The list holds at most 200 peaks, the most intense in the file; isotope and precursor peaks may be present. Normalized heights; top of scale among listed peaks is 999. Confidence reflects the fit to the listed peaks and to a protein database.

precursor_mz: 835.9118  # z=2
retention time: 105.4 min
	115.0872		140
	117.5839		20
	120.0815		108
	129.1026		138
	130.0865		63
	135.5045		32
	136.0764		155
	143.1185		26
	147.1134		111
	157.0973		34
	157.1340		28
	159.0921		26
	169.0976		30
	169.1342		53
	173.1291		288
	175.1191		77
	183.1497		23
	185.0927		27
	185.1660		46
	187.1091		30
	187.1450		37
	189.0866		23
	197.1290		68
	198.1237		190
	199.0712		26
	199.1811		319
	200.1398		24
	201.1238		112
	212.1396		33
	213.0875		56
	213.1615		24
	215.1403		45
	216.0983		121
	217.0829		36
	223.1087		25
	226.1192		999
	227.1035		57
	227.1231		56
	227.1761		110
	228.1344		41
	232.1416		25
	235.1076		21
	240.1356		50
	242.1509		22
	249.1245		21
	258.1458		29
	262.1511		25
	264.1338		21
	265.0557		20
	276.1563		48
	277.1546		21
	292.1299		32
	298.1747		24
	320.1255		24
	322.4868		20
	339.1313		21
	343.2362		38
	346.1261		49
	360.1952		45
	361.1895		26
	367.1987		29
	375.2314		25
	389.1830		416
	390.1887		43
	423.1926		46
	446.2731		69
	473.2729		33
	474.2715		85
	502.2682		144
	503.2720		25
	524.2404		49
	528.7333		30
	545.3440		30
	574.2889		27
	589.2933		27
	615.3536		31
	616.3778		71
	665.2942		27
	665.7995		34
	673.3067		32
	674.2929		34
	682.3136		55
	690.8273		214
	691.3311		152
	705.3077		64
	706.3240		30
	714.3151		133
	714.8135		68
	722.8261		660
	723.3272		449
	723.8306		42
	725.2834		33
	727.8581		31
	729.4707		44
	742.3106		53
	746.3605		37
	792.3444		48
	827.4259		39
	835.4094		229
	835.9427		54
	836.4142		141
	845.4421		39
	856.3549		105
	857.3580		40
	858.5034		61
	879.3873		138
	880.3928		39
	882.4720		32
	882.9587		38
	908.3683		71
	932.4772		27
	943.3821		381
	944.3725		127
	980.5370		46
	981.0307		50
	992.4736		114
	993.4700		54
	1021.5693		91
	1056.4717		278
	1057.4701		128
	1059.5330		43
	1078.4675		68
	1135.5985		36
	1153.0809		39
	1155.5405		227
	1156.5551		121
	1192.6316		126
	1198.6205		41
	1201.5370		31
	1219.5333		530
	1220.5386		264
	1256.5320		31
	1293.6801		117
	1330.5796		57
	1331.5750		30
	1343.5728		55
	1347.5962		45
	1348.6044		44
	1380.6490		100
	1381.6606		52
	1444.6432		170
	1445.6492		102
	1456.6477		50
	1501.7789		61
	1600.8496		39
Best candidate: ILPQYLSNW[+31.9898]TM[+15.9949]EK (90%)
Modifications: dioxidation on W9 and oxidation on M11
Formula: C75H115N17O24S
Calculated monoisotopic mass: 1669.8022 Da
Precursor mass error: +4.1 ppm
Explained intensity: 51%
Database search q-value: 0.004
Organism: Mus musculus
Precursor neutral mass: 1669.809 Da
Order not fixed by the main ion series: none
Peak assignments: {"129.10": "y1-H2O", "130.09": "y1-NH3", "136.08": "imm Y", "147.11": "y1", "159.09": "imm W", "199.18": "a2", "227.18": "b2", "258.15": "y2-H2O", "276.16": "y2", "389.18": "int PQY", "390.19": "int PQY M+1", "423.19": "y3", "502.27": "int LPQY", "503.27": "int LPQY M+1", "524.24": "y4", "528.73": "y8 2+", "615.35": "b5", "665.29": "y10-H2O 2+", "665.80": "y10-H2O 2+ M+1", "690.83": "y11-CH4SO 2+", "691.33": "y11-CH4SO 2+ M+1", "714.32": "y11-NH3 2+", "714.81": "y11-NH3 2+ M+1", "722.83": "y11 2+", "723.33": "y11 2+ M+1", "723.83": "y11 2+ M+2", "725.28": "y5-NH3", "742.31": "y5", "856.35": "y6", "857.36": "y6 M+1", "879.39": "y7-CH4SO", "880.39": "y7-CH4SO M+1", "943.38": "y7", "992.47": "y8-CH4SO", "993.47": "y8-CH4SO M+1", "1056.47": "y8", "1057.47": "y8 M+1", "1155.54": "y9-CH4SO", "1219.53": "y9", "1220.54": "y9 M+1", "1347.60": "y10", "1348.60": "y10 M+1", "1380.65": "y11-CH4SO", "1381.66": "y11-CH4SO M+1", "1444.64": "y11", "1445.65": "y11 M+1"}

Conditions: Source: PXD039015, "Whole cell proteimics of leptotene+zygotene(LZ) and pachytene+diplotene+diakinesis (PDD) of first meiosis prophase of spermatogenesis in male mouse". Species of origin: Mus musculus. Protease for the digest: trypsin. Run on Q Exactive Plus, fragmented with HCD.